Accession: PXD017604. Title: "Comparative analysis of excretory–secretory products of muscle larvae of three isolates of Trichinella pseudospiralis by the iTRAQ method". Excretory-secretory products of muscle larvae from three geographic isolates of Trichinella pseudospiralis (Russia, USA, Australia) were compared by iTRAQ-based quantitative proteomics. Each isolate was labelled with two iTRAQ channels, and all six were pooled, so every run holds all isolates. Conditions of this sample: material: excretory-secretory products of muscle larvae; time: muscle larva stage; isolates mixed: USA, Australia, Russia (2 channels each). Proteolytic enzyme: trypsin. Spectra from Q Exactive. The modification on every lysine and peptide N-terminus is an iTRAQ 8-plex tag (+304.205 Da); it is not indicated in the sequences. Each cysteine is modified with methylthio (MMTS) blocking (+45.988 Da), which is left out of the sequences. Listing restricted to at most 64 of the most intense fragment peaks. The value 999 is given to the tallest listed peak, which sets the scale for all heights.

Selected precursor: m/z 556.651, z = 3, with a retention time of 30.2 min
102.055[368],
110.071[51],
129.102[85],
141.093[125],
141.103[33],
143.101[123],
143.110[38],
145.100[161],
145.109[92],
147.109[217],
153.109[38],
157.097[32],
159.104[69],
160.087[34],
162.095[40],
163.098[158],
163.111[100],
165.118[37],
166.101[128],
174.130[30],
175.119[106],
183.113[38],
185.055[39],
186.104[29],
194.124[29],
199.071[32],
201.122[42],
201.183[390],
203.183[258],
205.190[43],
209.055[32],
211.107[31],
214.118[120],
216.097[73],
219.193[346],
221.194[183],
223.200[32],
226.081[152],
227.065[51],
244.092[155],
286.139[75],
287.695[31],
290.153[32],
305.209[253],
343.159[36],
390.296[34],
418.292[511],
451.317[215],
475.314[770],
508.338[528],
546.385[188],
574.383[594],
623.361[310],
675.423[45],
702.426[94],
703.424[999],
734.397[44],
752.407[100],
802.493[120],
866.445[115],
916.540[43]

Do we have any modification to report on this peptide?
Nope.

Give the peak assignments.
y1 at 451.317 | y2 at 508.338 | y3 at 623.361 | y4 at 752.407 | y5 at 866.445 | b1 at 418.292 | b2 at 475.314 | b3 at 574.383 | b4 at 703.424 | b5 at 802.493 | b6 at 916.540 | y4-H2O at 734.397 | a1 at 390.296 | a3 at 546.385 | internal-GV-CO at 129.102 | internal-GV at 157.097 | internal-VN at 214.118 | internal-NE-CO at 216.097 | internal-NE-H2O at 226.081 | internal-NE at 244.092 | internal-GVE at 286.139 | internal-EVN at 343.159 | E immonium at 102.055 | intact tag at 305.209

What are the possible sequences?
LGVEVNEDGK 99%

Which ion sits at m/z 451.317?
m/z: 451.317 | Ion: y1 | Description: the last residue (K), charge 1+

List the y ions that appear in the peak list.
y1, y2, y3, y4 and y5.

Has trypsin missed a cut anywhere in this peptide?
It has none.